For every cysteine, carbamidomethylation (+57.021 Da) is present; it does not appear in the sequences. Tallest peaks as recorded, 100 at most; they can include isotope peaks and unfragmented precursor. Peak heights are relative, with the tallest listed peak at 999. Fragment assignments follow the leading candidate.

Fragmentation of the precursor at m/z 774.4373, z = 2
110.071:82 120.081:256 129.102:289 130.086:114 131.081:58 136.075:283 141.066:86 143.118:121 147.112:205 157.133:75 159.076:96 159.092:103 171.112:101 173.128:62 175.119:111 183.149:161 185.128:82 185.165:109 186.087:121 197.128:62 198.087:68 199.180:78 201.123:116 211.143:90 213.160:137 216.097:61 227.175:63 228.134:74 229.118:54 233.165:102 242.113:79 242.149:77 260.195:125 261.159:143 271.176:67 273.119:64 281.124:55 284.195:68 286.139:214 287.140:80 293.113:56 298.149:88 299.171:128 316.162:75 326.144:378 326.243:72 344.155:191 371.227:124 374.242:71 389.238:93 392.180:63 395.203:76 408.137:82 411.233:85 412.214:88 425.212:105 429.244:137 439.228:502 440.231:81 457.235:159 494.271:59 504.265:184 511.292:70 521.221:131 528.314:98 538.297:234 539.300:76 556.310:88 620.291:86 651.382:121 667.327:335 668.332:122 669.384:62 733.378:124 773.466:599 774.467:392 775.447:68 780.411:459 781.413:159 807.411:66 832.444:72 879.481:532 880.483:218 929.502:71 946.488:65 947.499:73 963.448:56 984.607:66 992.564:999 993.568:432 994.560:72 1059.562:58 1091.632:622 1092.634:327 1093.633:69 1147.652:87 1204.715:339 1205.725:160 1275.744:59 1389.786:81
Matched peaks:
y1-H2O: 129.102
y1-NH3: 130.086
a2: 131.081
Y immonium: 136.075
b2-H2O: 141.066
y1: 147.112
AL-CO internal: 157.133
b2: 159.076
AL internal: 185.128
LV-CO internal: 185.165
GGA internal: 186.087
b3-H2O: 198.087
LV internal: 213.160
b3: 216.097
GAL internal: 242.149
y2: 260.195
b4: 273.119
ALV internal: 284.195
GGAL internal: 299.171
a5: 316.162
b5-H2O: 326.144
LVL internal: 326.243
b5: 344.155
y3-H2O: 371.227
y3: 389.238
LYD internal: 392.180
YDE internal: 408.137
a6: 429.244
b6-H2O: 439.228
b6-H2O M+1: 440.231
b6: 457.235
y4: 504.265
LYDE internal: 521.221
a7: 528.314
b7-H2O: 538.297
b7-H2O M+1: 539.300
b7: 556.310
b8-H2O: 651.382
y5: 667.327
y5 M+1: 668.332
b8: 669.384
y6: 780.411
y6 M+1: 781.413
y7: 879.481
y7 M+1: 880.483
y8: 992.564
y8 M+1: 993.568
y9: 1091.632
y9 M+1: 1092.634
y9 M+2: 1093.633
y10: 1204.715
y10 M+1: 1205.725
y11: 1275.744
y13: 1389.786
Suggested sequence: GTGGALVLVLYDEIK
Probability correct: 99%
Mods: none
Intensity explained: 67%
Bond coverage: 13 of 14
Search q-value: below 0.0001
From protein: ADP/ATP translocase (100117058, A0A7M7LMK5)
Residues: 283-297
Organism: Nasonia vitripennis
Residues whose order the peaks leave open: G1-T2

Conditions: Biological source: Nasonia vitripennis. Digest: trypsin. MS/MS acquired on Q Exactive HF.